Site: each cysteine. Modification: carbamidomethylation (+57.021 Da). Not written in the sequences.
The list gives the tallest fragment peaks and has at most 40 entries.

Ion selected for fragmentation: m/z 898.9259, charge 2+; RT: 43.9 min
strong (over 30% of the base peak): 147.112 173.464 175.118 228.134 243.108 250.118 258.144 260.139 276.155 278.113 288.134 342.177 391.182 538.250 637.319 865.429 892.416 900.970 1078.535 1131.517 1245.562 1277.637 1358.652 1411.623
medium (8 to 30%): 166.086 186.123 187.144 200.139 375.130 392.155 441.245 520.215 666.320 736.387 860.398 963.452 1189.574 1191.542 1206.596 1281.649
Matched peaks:
147.112	y1
243.108	NQ internal
250.118	a2
258.144	y2-H2O
276.155	y2
278.113	b2
342.177	QNV internal
375.130	b3-NH3
391.182	y3
392.155	b3
520.215	b4
538.250	y4
637.319	y5
736.387	y6
865.429	y7
1078.535	y9
1189.574	y10-NH3
1206.596	y10
1277.637	y11
Candidates, best first:
1) NYNQAQNVEVVFDEK, 0.99
Modified residues: none | Elemental formula: C78H117N21O28 | Share of listed intensity explained: 49% | Measured neutral mass: 1795.837 Da | Residues the ladder does not order: N1-Y2, N7-V8

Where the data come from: The digesting enzyme was trypsin. The instrument in this experiment was Orbitrap Fusion; ions were fragmented by HCD.